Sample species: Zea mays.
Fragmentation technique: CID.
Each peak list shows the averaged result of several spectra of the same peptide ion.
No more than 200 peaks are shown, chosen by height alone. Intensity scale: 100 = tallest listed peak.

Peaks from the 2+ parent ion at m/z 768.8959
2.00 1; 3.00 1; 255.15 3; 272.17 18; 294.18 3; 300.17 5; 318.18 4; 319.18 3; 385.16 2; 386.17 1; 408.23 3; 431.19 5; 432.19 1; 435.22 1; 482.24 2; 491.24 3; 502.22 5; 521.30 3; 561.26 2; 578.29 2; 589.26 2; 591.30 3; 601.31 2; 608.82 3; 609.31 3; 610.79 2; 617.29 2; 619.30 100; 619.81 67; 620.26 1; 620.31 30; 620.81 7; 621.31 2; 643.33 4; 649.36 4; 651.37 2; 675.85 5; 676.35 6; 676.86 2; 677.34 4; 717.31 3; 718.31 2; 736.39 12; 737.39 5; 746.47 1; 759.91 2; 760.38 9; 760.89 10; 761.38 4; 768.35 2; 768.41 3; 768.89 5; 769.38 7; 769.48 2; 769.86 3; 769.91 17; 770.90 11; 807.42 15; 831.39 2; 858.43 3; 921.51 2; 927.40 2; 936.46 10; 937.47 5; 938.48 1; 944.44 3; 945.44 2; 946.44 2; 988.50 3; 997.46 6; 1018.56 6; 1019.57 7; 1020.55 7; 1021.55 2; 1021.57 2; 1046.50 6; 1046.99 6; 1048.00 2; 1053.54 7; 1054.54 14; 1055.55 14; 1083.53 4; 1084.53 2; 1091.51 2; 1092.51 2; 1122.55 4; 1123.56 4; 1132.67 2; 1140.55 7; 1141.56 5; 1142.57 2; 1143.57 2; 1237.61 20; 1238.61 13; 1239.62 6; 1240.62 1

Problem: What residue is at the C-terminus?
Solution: K, lysine.

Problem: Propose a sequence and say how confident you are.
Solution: WLPGFEASQINFK
Posterior probability: 0.99

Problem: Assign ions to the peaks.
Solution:
- 294.18: y2
- 521.30: y4
- 649.36: y5
- 736.39: y6
- 807.42: y7
- 936.46: y8
- 1083.53: y9
- 1140.55: y10
- 1237.61: y11
- 619.30: y11²⁺
- 675.85: y12²⁺
- 300.17: b2
- 601.31: b5
- 1122.55: y10-H2O
- 610.79: y11-NH3²⁺
- 272.17: a2
- 760.38: precursor-NH3²⁺
- 768.89: precursor²⁺
- 431.19: internal PGFE
- 502.22: internal PGFEA
- 589.26: internal PGFEAS
- 432.19: internal PGFE 13C
- 619.81: y11²⁺ 13C
- 620.31: y11²⁺ 13C2
- 620.81: y11²⁺ 13C3
- 676.35: y12²⁺ 13C
- 676.86: y12²⁺ 13C2
- 737.39: y6 13C
- 760.89: precursor-NH3²⁺ 13C
- 761.38: precursor-NH3²⁺ 13C2
- 937.47: y8 13C
- 938.48: y8 13C2
- 1084.53: y9 13C
- 1123.56: y10-H2O 13C
- 1141.56: y10 13C
- 1142.57: y10 13C2
- 1143.57: y10 13C3
- 1238.61: y11 13C
- 1239.62: y11 13C2
- 1240.62: y11 13C3

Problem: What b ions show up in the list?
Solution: b2 and b5.

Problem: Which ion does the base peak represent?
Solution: Ion: y11²⁺. m/z: 619.30. Corresponds to the last 11 residues (PGFEASQINFK), charge 2+.

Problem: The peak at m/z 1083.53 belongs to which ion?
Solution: The ion at m/z 1083.53 is y9, corresponding to the last 9 residues (FEASQINFK), charge 1+.